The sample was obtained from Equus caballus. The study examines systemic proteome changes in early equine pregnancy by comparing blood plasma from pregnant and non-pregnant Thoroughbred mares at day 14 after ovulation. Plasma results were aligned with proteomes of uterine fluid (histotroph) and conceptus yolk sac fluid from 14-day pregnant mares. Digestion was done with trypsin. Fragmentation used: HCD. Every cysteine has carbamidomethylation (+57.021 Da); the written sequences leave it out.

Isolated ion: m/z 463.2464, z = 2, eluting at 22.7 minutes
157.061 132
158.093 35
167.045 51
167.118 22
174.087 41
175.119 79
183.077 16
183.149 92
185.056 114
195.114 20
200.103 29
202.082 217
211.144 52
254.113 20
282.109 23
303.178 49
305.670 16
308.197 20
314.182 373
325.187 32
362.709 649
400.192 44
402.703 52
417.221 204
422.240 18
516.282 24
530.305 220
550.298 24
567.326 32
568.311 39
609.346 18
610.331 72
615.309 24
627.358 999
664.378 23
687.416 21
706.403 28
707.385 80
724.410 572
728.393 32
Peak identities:
158.093 → y1-NH3
167.118 → int. PP-CO
174.087 → a2
175.119 → y1
183.149 → int. PL-CO
185.056 → b2-NH3
195.114 → int. PP
202.082 → b2
211.144 → int. PL
282.109 → b3-NH3
303.178 → y3
305.670 → y6-NH3++
308.197 → int. PPL
314.182 → y6++
325.187 → int. PLN
362.709 → y7++
400.192 → y4-NH3
417.221 → y4
422.240 → int. NPPL
530.305 → y5
550.298 → int. PPLNGA
610.331 → y6-NH3
627.358 → y6
707.385 → y7-NH3
724.410 → y7
Best hit: SNPPLNGAR
Match confidence: confident, 99%
Competing matches: -
Modified residues: none
Error: +0.6 ppm
Bond coverage: 6 of 8
Measured neutral mass: 924.478 Da
Specificity: one end was not made by the enzyme
Residues the ladder does not order: S1-N2, G7-A8